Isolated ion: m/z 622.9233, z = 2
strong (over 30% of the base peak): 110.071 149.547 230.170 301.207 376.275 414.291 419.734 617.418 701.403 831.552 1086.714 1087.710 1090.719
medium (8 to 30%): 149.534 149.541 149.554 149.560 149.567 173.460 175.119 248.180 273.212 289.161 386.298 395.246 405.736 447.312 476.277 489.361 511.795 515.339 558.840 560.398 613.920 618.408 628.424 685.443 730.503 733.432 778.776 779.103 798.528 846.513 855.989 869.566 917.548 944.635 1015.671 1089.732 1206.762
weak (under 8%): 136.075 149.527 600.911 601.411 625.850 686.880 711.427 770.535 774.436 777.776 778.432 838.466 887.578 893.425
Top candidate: [+229.1629]-ALTLGLAK[+229.1629]
Reliability: very strong
Mods: a TMT 6/10/11-plex tag on the N-terminus and a TMT 6/10/11-plex tag on K8
Cleavages seen: 7 of 7
From protein: Protein PAXX (PAXX, Q9BUH6)
Protein's organism: Homo sapiens
Observed mass: 1243.832 Da
Fragment assignments:
230.170,whole tag
273.212,a1
301.207,b1
376.275,y1
386.298,a2
414.291,b2
447.312,y2
515.339,b3
560.398,y3
613.920,prec-H2O^2
617.418,y4
628.424,b4
685.443,b5
730.503,y5
770.535,a6
798.528,b6
831.552,y6
869.566,b7
944.635,y7

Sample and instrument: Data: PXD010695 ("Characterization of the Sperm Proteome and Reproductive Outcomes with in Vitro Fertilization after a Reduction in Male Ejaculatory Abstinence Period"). Derived from Homo sapiens. Sample conditions: material: sperm from semen; clinical group: normal. Digest: trypsin. Fragment spectra were generated by HCD and measured on Orbitrap Fusion.